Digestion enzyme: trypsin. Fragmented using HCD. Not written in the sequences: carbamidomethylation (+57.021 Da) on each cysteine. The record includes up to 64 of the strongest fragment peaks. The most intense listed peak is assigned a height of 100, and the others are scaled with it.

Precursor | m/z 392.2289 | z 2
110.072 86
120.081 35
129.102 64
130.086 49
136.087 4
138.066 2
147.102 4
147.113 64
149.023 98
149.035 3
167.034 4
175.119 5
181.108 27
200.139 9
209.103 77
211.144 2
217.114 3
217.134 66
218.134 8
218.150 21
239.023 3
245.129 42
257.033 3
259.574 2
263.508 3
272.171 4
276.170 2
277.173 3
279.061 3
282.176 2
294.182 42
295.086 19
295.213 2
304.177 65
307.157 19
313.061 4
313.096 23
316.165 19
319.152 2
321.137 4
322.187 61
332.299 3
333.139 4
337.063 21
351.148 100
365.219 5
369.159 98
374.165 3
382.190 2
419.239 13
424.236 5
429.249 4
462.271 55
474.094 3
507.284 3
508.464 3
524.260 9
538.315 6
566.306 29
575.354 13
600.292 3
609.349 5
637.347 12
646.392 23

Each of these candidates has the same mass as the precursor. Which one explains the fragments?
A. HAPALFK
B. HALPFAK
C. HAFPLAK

B, which is HALPFAK.

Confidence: 99%
Assignments: [(110.07, "imm. H"), (120.08, "imm. F"), (129.10, "y1-H2O+"), (130.09, "y1-NH3+"), (147.11, "y1+"), (181.11, "a2+"), (200.14, "y2-H2O+"), (209.10, "b2+"), (211.14, "internal LP"), (217.13, "internal PF-CO"), (218.15, "y2+"), (245.13, "internal PF"), (304.18, "b3-H2O+"), (316.17, "internal PFA"), (322.19, "b3+"), (365.22, "y3+"), (419.24, "b4+"), (429.25, "internal ALPF"), (462.27, "y4+"), (538.32, "a5+"), (566.31, "b5+"), (575.35, "y5+"), (609.35, "a6+"), (637.35, "b6+"), (646.39, "y6+")]